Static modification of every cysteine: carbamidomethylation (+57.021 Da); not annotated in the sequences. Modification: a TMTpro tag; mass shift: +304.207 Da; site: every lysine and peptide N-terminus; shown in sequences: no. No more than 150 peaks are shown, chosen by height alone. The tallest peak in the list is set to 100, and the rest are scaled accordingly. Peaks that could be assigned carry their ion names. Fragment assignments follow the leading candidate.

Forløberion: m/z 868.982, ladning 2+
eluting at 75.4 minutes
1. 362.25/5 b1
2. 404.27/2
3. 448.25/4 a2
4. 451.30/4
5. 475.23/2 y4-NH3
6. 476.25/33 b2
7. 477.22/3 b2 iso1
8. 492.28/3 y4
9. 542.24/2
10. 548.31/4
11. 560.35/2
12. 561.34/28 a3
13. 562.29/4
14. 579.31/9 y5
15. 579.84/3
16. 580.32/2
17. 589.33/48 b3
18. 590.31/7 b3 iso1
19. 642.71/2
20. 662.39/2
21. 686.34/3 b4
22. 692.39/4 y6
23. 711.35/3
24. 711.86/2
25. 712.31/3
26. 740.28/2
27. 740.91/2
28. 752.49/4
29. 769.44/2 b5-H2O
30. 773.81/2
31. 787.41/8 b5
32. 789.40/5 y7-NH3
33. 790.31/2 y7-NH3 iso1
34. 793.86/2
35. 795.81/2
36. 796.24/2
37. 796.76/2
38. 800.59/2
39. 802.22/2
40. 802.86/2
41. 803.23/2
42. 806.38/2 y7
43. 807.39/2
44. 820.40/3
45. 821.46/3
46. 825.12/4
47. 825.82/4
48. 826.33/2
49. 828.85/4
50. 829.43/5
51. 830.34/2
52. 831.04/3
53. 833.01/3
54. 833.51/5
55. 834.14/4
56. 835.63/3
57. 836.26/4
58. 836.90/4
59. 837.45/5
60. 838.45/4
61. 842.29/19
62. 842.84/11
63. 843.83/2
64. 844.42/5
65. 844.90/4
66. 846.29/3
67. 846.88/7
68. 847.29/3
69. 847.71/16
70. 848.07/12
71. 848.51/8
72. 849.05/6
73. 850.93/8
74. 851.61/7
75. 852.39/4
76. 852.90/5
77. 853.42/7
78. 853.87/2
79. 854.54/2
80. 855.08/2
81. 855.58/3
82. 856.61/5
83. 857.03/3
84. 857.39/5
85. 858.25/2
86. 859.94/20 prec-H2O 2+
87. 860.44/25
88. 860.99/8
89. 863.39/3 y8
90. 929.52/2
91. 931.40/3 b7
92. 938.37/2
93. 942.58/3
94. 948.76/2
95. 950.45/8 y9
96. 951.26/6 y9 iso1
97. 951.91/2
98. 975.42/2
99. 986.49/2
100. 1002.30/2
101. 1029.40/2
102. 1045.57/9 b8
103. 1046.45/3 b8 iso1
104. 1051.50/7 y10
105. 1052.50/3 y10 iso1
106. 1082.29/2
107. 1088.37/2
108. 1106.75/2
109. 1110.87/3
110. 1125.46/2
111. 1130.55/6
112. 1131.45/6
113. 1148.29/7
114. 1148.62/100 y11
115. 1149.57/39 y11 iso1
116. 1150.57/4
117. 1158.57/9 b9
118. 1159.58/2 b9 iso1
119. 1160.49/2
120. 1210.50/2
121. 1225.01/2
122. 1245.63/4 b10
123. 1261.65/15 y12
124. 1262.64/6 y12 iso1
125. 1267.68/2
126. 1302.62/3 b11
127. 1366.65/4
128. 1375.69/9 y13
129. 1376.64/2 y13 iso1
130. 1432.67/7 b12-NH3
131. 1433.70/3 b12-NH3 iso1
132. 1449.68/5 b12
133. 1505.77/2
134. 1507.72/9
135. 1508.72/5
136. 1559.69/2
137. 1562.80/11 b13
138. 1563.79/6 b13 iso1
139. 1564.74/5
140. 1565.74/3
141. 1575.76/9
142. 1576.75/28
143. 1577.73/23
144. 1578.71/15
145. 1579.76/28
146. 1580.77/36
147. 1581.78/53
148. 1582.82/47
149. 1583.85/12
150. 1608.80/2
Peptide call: GNLPTSGNISGFIR
Assignment confidence: 0.99
Formula: C70[13C]7H126N20[15N]2O23
Calculated mass: 1735.9542 Da
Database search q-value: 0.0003

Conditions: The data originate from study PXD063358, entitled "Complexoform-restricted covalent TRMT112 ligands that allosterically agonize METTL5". Taxonomy: Homo sapiens. Experimental condition: strain: Ramos; material: cells; extract: streptavidin enrichment of probe-labelled proteins (protein-directed ABPP); method: TMT multiplex, MS3, Orbitrap; multiplexed conditions: DMSO or competitors FWG-1A, FWG-1B, FWG-2A, FWG-2B (50 µM, 3 h) followed by alkyne probes FWG-3A, FWG-3B, FWG-4A, FWG-4B (10 µM, 1 h); fraction: 09. The digestion used trypsin. MS/MS fragmentation: CID. MS2 resolution: low (0.5 m/z tolerance).